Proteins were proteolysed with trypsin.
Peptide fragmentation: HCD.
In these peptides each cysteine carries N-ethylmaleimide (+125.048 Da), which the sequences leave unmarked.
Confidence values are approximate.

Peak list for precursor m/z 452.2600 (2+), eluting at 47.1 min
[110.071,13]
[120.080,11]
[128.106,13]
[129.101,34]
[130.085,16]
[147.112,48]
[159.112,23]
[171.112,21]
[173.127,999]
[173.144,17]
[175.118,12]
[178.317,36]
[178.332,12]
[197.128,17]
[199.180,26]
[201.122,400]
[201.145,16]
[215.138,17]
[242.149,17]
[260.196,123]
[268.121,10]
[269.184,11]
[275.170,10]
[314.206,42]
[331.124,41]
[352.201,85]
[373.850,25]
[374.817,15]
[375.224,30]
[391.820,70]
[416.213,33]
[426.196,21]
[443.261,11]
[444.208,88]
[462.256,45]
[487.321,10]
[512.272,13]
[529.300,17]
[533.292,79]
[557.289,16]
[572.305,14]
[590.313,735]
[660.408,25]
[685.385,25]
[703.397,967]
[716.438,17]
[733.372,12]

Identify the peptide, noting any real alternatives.
SLLGASDLK (99%)

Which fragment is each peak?
y1-H2O (129.101), y1-NH3 (130.085), y1 (147.112), int LG (171.112), a2 (173.127), b2 (201.122), int LGA (242.149), y2 (260.196), b3 (314.206), int GASD (331.124), y7²⁺ (352.201), y3 (375.224), precursor-H2O²⁺ (443.261), y4 (462.256), b6 (529.300), y5 (533.292), y6-H2O (572.305), y6 (590.313), y7-H2O (685.385), y7 (703.397)

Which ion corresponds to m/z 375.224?
Identity of m/z 375.224: y3 - the last 3 residues (DLK), charge 1+.

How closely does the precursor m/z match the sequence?
Using the theoretical m/z of 452.2609, one obtains an error of -2.0 ppm.